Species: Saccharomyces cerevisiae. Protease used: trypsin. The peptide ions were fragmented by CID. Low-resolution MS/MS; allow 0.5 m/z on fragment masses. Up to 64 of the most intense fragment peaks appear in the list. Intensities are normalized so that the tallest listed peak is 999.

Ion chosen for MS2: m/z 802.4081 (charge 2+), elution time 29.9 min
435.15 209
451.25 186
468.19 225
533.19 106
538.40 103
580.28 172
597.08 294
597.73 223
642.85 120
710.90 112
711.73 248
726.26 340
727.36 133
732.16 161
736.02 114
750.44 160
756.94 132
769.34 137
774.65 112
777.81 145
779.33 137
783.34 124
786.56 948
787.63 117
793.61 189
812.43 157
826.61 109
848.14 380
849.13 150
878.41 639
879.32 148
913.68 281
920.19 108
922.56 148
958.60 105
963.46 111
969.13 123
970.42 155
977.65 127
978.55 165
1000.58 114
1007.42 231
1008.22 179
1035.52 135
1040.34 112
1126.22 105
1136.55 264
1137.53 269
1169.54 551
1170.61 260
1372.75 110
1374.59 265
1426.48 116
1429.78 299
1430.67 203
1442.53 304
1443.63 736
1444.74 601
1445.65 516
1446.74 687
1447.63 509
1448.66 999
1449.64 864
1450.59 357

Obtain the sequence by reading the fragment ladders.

The precursor ion (m/z 802.4081, charge 2+) has a neutral mass of 1602.802 Da.

With water plus a proton (19.018) as the starting point, the y ladder from the C-terminus reads:
y? 435.15: +416.13 = a gap (residues unknown)
y? 878.41: +443.26 = a gap (residues unknown)
y? 1007.42: +129.01 = E
y? 1136.55: +129.13 = E
The last y ion falls 467.26 short of MH+, which corresponds to Y with the terminal +304.21

Series: b; read from: N-terminus; start: a proton (1.007):
b1 468.19: +467.18 = Y with the terminal +304.21
b2 597.08: +128.89 = E
b3 726.26: +129.18 = E
b4 783.34: +57.08 = G
b6 1040.34: +257.00 = a gap that fits A + W, or C(+57.02) + P, or E + Q, or R + T (order open)
b7 1169.54: +129.20 = E
b9 1429.78: +260.24 = a gap that fits E + M, or F + L/I, or L/I + M(+15.99), or P + Y (order open)
The last b ion falls 156.02 short of MH+ minus water, which corresponds to R

Putting the steps together: [iTRAQ8plex]-YEEG<gap 257.00>E<gap 260.24>R. This is not a full sequence.

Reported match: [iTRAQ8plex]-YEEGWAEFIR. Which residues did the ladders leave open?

257.00 Da is WA, whose residues add up to 257.116.
260.24 Da is FI, whose residues add up to 260.152.
Total: 1602.799 Da calculated, 1602.802 Da from the precursor.

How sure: 99%
Assignments: 435.15: y3; 878.41: y7; 1007.42: y8; 1136.55: y9; 468.19: b1; 597.08: b2; 726.26: b3; 783.34: b4; 1040.34: b6; 1169.54: b7; 1429.78: b9; 793.61: precursor-18^2+; 727.36: b3 isotope; 879.32: y7 isotope; 1170.61: b7 isotope; 1430.67: b9 isotope